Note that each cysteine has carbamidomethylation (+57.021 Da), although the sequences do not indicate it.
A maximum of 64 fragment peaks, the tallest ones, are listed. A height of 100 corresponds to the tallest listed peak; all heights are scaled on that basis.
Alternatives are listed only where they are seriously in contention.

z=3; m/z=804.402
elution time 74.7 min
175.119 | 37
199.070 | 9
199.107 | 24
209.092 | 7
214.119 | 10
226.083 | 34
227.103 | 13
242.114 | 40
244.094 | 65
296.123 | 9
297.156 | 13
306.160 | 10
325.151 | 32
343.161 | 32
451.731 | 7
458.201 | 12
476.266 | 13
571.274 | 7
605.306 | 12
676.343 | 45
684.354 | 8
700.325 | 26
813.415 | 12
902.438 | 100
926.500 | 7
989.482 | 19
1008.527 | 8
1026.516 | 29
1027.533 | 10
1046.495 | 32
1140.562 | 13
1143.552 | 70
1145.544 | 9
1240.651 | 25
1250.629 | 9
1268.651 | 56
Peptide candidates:
1. ENVLLGREDLEPGSPEAEAVMR (0.99)
PTMs: none | Molecular formula: C101H167N29O37S | Explained intensity: 86% | Bonds covered: 12 of 21 | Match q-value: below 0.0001 | Precursor neutral mass: 2410.184 Da | Residues whose order the peaks leave open: E1-N2, L4-D9, L10-E11, P15-E16, A19-V20
Interpreted peaks: 175.119 y1, 199.107 internal EP-CO, 209.092 internal EP-H2O, 214.119 internal NV, 226.083 b2-H2O, 227.103 internal EP, 242.114 internal PGS, 244.094 b2, 306.160 y2, 325.151 b3-H2O, 343.161 b3, 451.731 y8^2, 458.201 internal GRED, 476.266 y4, 605.306 y5, 676.343 y6, 902.438 y8, 989.482 y9, 1008.527 b9-H2O, 1026.516 b9, 1046.495 y10, 1143.552 y11, 1240.651 a11, 1250.629 b11-H2O, 1268.651 b11

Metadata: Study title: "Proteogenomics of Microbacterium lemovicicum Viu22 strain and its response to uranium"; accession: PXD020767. The origin of the sample is Microbacterium sp. LEw-1055. Sample details: strain: Viu22. Proteolysis: trypsin. The mass spectrometer used for acquisition was Q Exactive HF.